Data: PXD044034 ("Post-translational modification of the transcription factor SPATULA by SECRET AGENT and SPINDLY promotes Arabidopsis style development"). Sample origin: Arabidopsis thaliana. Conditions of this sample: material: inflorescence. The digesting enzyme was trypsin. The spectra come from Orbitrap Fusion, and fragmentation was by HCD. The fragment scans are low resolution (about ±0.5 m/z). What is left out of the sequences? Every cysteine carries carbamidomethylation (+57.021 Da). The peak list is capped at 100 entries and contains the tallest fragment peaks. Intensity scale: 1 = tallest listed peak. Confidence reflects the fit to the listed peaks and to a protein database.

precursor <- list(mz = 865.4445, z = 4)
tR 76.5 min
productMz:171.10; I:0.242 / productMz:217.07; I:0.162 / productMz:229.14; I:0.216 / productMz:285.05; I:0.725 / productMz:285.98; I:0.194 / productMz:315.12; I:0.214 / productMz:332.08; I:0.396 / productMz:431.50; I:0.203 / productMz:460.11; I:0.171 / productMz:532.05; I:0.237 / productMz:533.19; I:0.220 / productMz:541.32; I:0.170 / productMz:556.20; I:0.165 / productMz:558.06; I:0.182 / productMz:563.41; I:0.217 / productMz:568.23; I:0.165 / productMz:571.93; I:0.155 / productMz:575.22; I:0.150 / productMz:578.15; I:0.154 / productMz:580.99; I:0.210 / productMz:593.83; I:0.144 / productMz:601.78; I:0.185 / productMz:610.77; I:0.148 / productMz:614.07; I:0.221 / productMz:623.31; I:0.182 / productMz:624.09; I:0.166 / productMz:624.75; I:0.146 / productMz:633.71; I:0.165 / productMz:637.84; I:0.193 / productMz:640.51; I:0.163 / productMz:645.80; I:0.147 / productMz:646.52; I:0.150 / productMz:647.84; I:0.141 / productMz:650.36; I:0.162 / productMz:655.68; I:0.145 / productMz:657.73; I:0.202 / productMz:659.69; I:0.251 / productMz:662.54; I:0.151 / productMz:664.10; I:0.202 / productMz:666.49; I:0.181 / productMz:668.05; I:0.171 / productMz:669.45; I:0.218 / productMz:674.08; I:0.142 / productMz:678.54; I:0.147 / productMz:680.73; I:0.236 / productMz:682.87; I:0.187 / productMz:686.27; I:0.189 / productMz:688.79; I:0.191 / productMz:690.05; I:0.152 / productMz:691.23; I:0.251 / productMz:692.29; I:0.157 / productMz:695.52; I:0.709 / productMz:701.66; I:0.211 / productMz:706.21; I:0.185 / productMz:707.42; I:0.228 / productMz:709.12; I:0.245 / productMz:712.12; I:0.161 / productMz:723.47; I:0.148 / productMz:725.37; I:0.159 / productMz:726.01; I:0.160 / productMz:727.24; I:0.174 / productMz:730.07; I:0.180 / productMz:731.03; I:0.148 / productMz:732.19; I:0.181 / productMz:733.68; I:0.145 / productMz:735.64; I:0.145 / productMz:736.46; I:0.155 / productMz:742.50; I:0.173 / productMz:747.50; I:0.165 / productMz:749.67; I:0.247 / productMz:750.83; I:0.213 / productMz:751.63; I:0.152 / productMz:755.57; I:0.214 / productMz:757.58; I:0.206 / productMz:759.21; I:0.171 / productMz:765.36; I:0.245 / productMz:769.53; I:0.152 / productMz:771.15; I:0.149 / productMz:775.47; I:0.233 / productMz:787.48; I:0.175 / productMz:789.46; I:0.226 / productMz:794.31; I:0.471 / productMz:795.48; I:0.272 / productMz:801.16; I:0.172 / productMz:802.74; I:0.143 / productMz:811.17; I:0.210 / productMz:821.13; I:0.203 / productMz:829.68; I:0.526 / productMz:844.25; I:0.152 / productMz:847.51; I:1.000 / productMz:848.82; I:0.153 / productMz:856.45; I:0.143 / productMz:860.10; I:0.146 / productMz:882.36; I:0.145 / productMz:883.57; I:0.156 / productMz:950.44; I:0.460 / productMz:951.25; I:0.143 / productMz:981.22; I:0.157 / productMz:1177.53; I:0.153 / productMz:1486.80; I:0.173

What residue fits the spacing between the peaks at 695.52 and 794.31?
Taking the difference yields 98.79, in agreement with valine (V), residue mass 99.07.

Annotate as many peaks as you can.
171.10  b2
315.12  y3-NH3
332.08  y3
460.11  b4
623.31  b5
695.52  y6
794.31  y7
795.48  y7 M+1
950.44  y9
1177.53  y11

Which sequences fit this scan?
AVECYQM[Oxidation]ALSIKPNFAQSLNNLGVVYTVQGK
Confidence: very high, 98%
Other possibilities: -

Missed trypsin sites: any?
Count: 0.

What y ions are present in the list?
y3, y6, y7, y9 and y11.